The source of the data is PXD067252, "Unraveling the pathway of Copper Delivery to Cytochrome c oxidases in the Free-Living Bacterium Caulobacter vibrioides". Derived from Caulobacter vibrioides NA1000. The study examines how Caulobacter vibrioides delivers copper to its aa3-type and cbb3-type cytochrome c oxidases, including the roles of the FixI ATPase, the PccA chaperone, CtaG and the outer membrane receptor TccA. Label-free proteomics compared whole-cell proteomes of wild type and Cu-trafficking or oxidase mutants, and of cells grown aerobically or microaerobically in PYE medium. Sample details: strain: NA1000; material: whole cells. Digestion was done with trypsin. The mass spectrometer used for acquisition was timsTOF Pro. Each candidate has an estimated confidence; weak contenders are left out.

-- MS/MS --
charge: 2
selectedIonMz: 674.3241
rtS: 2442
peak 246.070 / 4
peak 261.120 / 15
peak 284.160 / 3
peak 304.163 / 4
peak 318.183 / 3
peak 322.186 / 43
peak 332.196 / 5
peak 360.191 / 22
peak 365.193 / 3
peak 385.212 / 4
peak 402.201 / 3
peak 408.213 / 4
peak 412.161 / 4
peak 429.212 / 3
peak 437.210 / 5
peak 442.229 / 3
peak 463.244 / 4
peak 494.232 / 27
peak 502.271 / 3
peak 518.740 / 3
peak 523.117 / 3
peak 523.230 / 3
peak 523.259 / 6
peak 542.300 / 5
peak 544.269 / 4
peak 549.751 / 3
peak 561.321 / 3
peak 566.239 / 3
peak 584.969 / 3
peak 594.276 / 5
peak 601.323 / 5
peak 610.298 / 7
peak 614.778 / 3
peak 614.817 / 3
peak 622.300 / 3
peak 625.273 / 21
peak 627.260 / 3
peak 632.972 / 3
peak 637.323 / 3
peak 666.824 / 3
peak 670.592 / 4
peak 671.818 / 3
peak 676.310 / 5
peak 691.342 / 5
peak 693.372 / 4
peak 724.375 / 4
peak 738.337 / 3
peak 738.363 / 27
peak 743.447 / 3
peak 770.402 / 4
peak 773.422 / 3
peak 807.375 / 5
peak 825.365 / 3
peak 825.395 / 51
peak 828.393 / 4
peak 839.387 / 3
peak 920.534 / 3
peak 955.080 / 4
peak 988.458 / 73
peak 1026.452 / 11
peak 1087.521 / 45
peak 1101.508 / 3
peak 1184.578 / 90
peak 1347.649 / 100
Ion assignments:
261.120,b2
322.186,y2
332.196,a3
360.191,b3
437.210,y3
494.232,y4
523.259,b4
544.269,y9^2
610.298,b5
625.273,y5
738.363,y6
807.375,y7-18
825.395,y7
988.458,y8
1026.452,b9
1087.521,y9
1184.578,y10
Rank 1: YPVYSLMGDFR
Match probability: 99%
Calculated monoisotopic mass: 1346.6329 Da; Mass error: +0.5 ppm; Share of listed intensity explained: 64%; Cleavages seen: 9 of 10; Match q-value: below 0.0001; Measured neutral mass: 1346.634 Da; Residues the ladder does not order: F10-R11